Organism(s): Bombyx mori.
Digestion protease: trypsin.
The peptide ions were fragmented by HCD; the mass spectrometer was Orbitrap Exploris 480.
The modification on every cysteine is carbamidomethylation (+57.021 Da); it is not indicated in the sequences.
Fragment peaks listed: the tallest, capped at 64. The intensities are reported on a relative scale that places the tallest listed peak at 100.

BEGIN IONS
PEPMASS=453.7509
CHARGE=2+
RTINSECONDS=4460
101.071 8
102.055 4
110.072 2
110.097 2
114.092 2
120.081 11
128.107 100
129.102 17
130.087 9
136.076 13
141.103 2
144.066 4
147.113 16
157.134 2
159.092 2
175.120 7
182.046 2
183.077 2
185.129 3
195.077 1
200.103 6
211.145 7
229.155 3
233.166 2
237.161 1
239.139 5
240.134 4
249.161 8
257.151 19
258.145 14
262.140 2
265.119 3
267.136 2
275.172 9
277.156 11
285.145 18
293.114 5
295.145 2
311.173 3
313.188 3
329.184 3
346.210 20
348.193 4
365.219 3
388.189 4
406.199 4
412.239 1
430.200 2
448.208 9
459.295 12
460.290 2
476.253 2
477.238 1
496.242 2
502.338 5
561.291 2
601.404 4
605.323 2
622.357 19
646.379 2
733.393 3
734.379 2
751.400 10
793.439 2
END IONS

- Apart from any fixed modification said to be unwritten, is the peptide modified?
  Yes, acetylation on the N-terminus.

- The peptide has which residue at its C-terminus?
  Lysine (K)

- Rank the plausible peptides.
  [+42.0106]-LEYLAQK (prob. 85%) or something unlisted (prob. 15%)

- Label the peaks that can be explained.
  147.113 y(1), 275.172 y(2), 346.210 y(3), 459.295 y(4), 622.357 y(5), 751.400 y(6), 285.145 b(2), 448.208 b(3), 561.291 b(4), 129.102 y(1)-H2O, 130.087 y(1)-NH3, 258.145 y(2)-NH3, 329.184 y(3)-NH3, 733.393 y(6)-H2O, 734.379 y(6)-NH3, 267.136 b(2)-H2O, 430.200 b(3)-H2O, 128.107 a(1), 257.151 a(2), 157.134 int(LA-CO), 185.129 int(LA), 200.103 int(AQ), 249.161 int(YL-CO), 265.119 int(EY-CO), 277.156 int(YL), 293.114 int(EY), 313.188 int(LAQ), 348.193 int(YLA), 388.189 int(EYL-H2O), 406.199 int(EYL), 476.253 int(YLAQ), 477.238 int(EYLA), 101.071 imm Q, 102.055 imm E, 136.076 imm Y

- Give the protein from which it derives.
  Alpha-actinin, sarcomeric (A0A8R2HQU5), residues 425 to 431; the same sequence is also encoded elsewhere (other genes: 2).

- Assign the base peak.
  That's a(1) at m/z 128.107, in other words the first residue (L), charge 1+, minus CO.

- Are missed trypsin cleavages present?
  Missed cleavages: none.

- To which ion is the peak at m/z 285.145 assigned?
  Peak m/z 285.145 -> b(2): the first 2 residues (LE), charge 1+.